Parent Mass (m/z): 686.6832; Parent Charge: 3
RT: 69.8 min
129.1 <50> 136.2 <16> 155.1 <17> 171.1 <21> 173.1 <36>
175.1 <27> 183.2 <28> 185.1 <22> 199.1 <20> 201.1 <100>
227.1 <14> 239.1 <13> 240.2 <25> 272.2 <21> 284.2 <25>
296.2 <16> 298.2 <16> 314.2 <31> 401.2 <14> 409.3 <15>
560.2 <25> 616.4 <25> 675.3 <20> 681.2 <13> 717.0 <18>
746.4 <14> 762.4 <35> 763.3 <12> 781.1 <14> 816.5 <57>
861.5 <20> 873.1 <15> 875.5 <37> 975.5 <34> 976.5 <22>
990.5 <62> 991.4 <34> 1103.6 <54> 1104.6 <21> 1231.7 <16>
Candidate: EALLAEAEKIDLSDNEAAR - high
Modifications: none; Molecular formula: C86H144N24O34; Calculated monoisotopic mass: 2057.0277 Da; Share of listed intensity explained: 63%; Protein's organism: Mycolicibacterium smegmatis; Precursor neutral mass: 2057.028 Da; Order not shown by the fragments: E1-A2, E6-E8, N15-A18
Ions assigned:
y1 +R	175.1
y5	560.2
y6 +D	675.3
y7 +S	762.4
y8 +L	875.5
y9 +D	990.5
y10 +I	1103.6
y11 +K	1231.7
y11^2+	616.4
y14^2+ +EAE	781.1
y15^2+ +A	816.5
y16^2+ +L	873.1
b2 +EA	201.1
b3 +L	314.2
b2-18	183.2
b3-18	296.2
b4-18	409.3
a2	173.1
y7 isotope	763.3
y9 isotope	991.4
y10 isotope	1104.6

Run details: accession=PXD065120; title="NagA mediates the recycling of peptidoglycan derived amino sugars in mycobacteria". Derived from Mycolicibacterium smegmatis. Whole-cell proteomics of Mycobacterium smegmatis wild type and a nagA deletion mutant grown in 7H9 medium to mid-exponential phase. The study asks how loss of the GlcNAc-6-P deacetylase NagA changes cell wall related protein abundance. Sample conditions: material: whole cells; medium: Middlebrook 7H9; time: mid-exponential phase (OD600 0.8); genotype: wild type. Peptides were produced with trypsin as the protease. MS instrument: Orbitrap Fusion. Fragments were measured at unit resolution, so match them within 0.5 m/z.